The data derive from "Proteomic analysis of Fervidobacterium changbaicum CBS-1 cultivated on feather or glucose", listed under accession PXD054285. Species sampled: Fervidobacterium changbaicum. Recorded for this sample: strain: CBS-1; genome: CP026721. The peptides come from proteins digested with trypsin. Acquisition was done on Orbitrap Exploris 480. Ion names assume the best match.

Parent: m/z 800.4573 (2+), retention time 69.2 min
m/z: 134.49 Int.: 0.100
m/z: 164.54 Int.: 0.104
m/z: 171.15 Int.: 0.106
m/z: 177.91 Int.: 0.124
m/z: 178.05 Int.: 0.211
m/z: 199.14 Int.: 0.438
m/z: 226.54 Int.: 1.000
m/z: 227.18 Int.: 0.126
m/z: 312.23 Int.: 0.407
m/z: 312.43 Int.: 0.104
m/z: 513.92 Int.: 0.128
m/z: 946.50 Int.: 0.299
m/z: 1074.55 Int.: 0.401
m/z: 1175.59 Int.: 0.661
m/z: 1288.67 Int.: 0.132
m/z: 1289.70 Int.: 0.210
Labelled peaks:
| m/z | ion |
|---|---|
| 946.50 | y10 |
| 1074.55 | y12 +GA |
| 1175.59 | y13 +T |
| 1288.67 | y14 +I |
| 199.14 | b2 +VV |
| 312.23 | b3 +L |
| 171.15 | a2 |
| 227.18 | internal-LI |
Peptide call: VVLITGAGGSIGSEIAR
Confidence in the match: 90%
Other possibilities: n/a
PTMs: none; Elemental formula: C69H122N20O23; Theoretical neutral mass: 1598.8992 Da; Precursor mass error: +0.5 ppm; Explained intensity: 56%; Precursor neutral mass: 1598.900 Da; Residues whose order the peaks leave open: G6-A7, G8-R17